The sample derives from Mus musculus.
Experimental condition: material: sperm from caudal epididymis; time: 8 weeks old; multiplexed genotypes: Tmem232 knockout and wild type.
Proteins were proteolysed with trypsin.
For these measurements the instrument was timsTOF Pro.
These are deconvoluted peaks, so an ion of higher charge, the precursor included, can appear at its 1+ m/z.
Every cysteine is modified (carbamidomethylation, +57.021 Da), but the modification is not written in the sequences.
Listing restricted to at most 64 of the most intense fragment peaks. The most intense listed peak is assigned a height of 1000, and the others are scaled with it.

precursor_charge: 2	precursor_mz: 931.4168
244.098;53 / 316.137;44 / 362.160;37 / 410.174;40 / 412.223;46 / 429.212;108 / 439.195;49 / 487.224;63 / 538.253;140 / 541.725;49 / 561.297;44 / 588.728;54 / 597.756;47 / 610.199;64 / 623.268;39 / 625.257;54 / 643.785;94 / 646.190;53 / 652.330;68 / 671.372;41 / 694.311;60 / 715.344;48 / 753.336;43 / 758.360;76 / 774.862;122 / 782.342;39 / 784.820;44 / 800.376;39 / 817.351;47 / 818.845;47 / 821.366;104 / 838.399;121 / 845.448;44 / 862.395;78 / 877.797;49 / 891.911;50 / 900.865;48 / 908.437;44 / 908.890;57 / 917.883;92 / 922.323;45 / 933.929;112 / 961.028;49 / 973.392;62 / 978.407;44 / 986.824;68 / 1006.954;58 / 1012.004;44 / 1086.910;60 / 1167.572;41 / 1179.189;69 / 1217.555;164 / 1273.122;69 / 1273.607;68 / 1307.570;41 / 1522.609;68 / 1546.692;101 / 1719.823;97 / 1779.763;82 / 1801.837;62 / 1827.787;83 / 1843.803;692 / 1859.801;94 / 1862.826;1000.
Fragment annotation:
429.21	b3
538.25	y4
643.79	y11-H2O++
782.34	b6
784.82	b13++
1217.56	y10
1307.57	b11-NH3
1546.69	y13
Candidates, best first:
- EWLESHQDADIEDFK | about even